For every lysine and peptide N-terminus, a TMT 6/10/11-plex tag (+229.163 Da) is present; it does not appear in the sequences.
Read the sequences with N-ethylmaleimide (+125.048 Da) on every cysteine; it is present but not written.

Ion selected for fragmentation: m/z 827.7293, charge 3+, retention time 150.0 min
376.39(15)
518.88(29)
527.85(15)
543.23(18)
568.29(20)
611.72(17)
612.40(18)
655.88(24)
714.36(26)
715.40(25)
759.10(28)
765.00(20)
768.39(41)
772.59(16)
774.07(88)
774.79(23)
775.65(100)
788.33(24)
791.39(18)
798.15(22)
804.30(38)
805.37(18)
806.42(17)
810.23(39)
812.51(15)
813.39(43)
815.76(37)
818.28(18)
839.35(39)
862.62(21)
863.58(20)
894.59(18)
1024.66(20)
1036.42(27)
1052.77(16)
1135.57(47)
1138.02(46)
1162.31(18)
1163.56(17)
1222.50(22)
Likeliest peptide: STGCDFAVSPNLMPMQQIST (confidence 90%)
PTMs: only the fixed ones
Calculated monoisotopic mass: 2480.1589 Da
Mass error: +2.9 ppm
Intensity explained: 35%
Source protein: Succinyl-CoA:3-ketoacid coenzyme A transferase 1, mitochondrial (Oxct1, Q9D0K2)
Measured neutral mass: 2480.166 Da
Fragment matches: {"b7++": 518.88, "b12-H2O++": 765.00, "b12++": 774.07, "y7": 804.30, "y7 iso1": 805.37, "b5": 818.28, "b13++": 839.35, "b7": 1036.42, "b8": 1135.57, "b18++": 1138.02, "b9": 1222.50}

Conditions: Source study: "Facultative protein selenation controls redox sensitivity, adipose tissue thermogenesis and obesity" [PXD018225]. The sample analysed here came from Mus musculus. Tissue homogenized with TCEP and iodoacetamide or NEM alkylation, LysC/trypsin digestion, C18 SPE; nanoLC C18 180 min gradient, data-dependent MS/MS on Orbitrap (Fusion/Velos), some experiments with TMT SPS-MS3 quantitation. Enzymatic digestion was performed using trypsin. The fragmentation method was CID, and the measurements were made on LTQ Orbitrap Velos. Low-resolution MS/MS; allow 0.5 m/z on fragment masses.